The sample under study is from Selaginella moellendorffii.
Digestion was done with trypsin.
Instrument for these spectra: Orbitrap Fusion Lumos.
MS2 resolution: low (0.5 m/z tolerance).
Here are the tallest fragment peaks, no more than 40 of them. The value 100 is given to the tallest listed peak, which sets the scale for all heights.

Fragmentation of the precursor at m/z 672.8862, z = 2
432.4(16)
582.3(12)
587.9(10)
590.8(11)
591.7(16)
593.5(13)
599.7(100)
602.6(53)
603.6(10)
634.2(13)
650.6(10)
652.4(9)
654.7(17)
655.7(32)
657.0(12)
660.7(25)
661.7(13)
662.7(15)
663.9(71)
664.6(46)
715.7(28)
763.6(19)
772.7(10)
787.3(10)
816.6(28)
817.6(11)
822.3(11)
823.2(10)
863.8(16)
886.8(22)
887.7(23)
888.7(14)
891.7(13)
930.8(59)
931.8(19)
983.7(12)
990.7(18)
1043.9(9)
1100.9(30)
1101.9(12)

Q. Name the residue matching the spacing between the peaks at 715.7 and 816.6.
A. gap=100.9; residue=threonine (T); residue mass=101.0

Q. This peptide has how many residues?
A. Length: 13 residues.

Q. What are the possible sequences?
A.
- FPGLNTLGLSVAR (confident, 99%)

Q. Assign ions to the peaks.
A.
432.4	y4
599.7	y12^2
602.6	y6
603.6	y6 M+1
663.9	parent-H2O^2
715.7	y7
816.6	y8
817.6	y8 M+1
930.8	y9
931.8	y9 M+1
983.7	b10-NH3
1043.9	y10
1100.9	y11
1101.9	y11 M+1

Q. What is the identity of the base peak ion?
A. m/z: 599.7 | Ion: y12^2 | Description: the last 12 residues (PGLNTLGLSVAR), charge 2+